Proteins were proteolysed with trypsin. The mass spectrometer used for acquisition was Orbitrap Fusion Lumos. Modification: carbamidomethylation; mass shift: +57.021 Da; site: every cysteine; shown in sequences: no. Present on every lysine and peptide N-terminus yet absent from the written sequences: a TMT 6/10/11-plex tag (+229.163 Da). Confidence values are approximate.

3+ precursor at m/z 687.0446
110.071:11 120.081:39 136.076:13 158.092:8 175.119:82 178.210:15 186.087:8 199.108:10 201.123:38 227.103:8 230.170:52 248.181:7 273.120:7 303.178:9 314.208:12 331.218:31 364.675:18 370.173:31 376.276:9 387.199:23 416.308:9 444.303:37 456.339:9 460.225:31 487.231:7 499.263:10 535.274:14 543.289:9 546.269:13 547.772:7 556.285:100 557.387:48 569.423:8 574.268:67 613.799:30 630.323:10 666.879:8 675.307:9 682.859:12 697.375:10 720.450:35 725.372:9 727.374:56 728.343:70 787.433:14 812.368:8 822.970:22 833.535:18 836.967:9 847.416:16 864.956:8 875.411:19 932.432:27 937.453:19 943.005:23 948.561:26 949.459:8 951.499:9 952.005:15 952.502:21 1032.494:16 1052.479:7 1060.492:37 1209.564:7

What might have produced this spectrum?
  LLIYDNTNRPSGVPDR | secure

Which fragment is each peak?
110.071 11 unknown
120.081 39 unknown
136.076 13 imm(Y)
158.092 8 y1-NH3
175.119 82 y1
178.210 15 unknown
186.087 8 unknown
199.108 10 unknown
201.123 38 unknown
227.103 8 unknown
230.170 52 tag ion
248.181 7 unknown
273.120 7 y2-NH3
303.178 9 unknown
314.208 12 unknown
331.218 31 unknown
364.675 18 unknown
370.173 31 y3-NH3
376.276 9 unknown
387.199 23 y3
416.308 9 unknown
444.303 37 unknown
456.339 9 b2
460.225 31 unknown
487.231 7 unknown
499.263 10 y9 2+
535.274 14 unknown
543.289 9 y5
546.269 13 unknown
547.772 7 unknown
556.285 100 unknown
557.387 48 unknown
569.423 8 b3
574.268 67 unknown
613.799 30 unknown
630.323 10 y6
666.879 8 b9 2+
675.307 9 unknown
682.859 12 unknown
697.375 10 unknown
720.450 35 unknown
725.372 9 unknown
727.374 56 y7
728.343 70 unknown
787.433 14 b12 2+
812.368 8 unknown
822.970 22 unknown
833.535 18 unknown
836.967 9 b13 2+
847.416 16 unknown
864.956 8 unknown
875.411 19 unknown
932.432 27 unknown
937.453 19 unknown
943.005 23 b15 2+
948.561 26 unknown
949.459 8 unknown
951.499 9 unknown
952.005 15 unknown
952.502 21 unknown
1032.494 16 unknown
1052.479 7 unknown
1060.492 37 unknown
1209.564 7 unknown